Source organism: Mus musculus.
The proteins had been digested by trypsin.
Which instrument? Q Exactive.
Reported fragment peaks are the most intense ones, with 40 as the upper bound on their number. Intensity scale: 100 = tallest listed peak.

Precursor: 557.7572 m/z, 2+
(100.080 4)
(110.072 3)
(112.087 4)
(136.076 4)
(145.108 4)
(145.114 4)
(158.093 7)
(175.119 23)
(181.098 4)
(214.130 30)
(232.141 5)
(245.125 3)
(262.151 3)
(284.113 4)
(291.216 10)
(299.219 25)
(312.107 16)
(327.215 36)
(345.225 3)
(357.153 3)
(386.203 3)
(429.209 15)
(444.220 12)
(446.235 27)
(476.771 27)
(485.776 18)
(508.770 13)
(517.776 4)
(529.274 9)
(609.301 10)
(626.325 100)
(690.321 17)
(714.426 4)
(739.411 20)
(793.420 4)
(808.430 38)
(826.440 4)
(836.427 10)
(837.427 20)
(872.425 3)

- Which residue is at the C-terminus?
  Arginine, i.e. R.

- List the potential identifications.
  [iTRAQ4plex]-S[Phospho]IPM[Oxidation]PSSR (99%)

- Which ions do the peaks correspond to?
  - 112.087: immonium R-NH3
- 145.108: cleaved tag
- 158.093: y1-NH3
- 175.119: y1
- 245.125: y2-NH3
- 262.151: y2
- 284.113: a1
- 312.107: b1
- 327.215: b2-H3PO4
- 429.209: y4-NH3
- 446.235: y4
- 508.770: precursor-H3PO4 2+
- 529.274: y5-CH4SO
- 626.325: y6-CH4SO
- 690.321: y6
- 739.411: y7-CH4SO